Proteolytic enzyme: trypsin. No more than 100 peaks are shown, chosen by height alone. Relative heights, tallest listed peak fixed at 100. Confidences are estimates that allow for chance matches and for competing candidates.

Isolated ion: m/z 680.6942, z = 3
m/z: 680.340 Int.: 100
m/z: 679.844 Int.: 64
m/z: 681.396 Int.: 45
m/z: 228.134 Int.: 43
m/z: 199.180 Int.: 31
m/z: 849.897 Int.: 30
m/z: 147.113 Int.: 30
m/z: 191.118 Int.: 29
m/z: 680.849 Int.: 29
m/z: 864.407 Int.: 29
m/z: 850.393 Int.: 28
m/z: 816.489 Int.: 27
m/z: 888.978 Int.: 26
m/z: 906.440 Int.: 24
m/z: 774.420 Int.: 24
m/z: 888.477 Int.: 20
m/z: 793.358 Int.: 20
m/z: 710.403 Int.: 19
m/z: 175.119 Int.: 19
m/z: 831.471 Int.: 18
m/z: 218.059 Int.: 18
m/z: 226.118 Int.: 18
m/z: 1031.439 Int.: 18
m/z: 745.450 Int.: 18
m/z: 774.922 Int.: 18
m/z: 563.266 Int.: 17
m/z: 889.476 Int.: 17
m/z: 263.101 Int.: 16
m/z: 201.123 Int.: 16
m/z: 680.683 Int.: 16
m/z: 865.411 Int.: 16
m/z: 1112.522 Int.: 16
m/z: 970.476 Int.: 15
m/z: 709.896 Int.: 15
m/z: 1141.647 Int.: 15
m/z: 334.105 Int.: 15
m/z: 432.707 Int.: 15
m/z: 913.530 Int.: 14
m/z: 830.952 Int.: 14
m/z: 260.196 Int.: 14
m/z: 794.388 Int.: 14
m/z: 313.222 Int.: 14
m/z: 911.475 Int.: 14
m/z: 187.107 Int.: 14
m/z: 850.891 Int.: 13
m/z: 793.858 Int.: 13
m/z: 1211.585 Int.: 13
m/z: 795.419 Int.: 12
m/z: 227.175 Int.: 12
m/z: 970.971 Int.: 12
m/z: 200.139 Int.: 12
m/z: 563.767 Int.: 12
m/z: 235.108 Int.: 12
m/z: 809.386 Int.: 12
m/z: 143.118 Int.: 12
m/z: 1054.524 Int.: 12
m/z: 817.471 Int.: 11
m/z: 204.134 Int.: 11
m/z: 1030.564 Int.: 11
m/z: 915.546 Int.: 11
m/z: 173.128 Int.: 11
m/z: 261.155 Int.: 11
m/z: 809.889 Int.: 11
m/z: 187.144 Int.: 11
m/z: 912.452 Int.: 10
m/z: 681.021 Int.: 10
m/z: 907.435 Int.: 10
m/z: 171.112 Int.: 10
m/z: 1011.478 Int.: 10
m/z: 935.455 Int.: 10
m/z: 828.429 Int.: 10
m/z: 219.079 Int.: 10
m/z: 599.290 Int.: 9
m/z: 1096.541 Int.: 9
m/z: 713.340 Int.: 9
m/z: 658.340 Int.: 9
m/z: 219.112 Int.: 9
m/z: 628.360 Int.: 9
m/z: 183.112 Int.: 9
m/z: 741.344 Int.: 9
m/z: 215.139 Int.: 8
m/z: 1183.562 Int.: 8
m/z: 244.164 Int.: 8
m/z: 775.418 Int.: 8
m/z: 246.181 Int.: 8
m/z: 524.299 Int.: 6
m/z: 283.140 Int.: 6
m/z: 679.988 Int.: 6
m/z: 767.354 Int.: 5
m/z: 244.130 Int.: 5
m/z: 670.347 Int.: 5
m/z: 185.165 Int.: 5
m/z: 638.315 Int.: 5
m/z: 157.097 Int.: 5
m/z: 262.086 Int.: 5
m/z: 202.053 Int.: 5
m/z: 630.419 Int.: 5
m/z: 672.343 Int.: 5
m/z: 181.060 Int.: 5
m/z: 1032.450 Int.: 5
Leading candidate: AFDKKEQYDVADAISIVK (prob. 99%)
Elemental formula: C92H146N22O30
Theoretical neutral mass: 2039.0575 Da
Matched intensity: 14%
Cleavages seen: 9 of 17
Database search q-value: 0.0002
Order not shown by the fragments: A1-F2, D3-Y8, I14-I16
Assignments:
m/z 147.113: y1+
m/z 191.118: a2+
m/z 215.139: y4-NH3++
m/z 219.112: b2+
m/z 246.181: y2+
m/z 563.266: b9++
m/z 563.767: b9++ isotope
m/z 630.419: y6+
m/z 741.344: b13++
m/z 745.450: y7+
m/z 816.489: y8+
m/z 911.475: y16++
m/z 915.546: y9+
m/z 1030.564: y10+
Likely also present: VGDDVDVKVTFPEEYQAK, charge 3, m/z 680.34; its peaks: b2+ 157.097, y5+ 638.315, y6+ 767.354, y7+ 864.407, y8+ 1011.478, y9+ 1112.522